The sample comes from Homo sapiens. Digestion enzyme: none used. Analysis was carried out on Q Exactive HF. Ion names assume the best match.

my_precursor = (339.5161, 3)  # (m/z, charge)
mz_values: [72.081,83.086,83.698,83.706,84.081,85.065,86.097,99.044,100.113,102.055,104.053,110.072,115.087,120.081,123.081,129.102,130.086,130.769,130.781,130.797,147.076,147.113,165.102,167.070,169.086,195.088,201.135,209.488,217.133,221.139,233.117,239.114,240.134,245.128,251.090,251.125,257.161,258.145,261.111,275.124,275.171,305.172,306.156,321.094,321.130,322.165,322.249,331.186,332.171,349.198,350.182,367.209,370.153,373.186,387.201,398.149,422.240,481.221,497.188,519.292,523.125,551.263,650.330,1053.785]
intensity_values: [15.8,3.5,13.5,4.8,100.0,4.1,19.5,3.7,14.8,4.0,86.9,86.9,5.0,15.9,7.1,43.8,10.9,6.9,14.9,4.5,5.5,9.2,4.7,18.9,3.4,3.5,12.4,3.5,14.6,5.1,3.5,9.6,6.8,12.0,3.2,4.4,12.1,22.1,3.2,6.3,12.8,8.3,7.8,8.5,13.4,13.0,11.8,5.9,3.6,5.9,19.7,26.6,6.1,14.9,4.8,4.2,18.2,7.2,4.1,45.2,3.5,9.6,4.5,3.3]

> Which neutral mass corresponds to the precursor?
Take the m/z, subtract 1.00728, multiply what remains by 3, and you get 1015.526 Da.

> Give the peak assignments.
147.113 = y1, 275.171 = y2, 422.240 = y3, 519.292 = y4, 650.330 = y5, 367.209 = b3, 129.102 = y1-H2O, 130.086 = y1-NH3, 257.161 = y2-H2O, 258.145 = y2-NH3, 349.198 = b3-H2O, 350.182 = b3-NH3, 481.221 = b4-NH3, 217.133 = int. PF-CO, 239.114 = int. TH, 245.128 = int. PF, 370.153 = int. THM, 373.186 = int. PFQ, 84.081 = immonium K-NH3, 104.053 = immonium M, 110.072 = immonium H, 120.081 = immonium F

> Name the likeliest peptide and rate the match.
  KTHMPFQK | 0.99

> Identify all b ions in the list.
b3.

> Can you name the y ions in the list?
y1, y2, y3, y4 and y5.

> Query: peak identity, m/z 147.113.
What appears at m/z 147.113 is y1, namely the last residue (K), charge 1+.

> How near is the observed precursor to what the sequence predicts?
The calculated m/z is 339.5164, so the error is -0.8 ppm.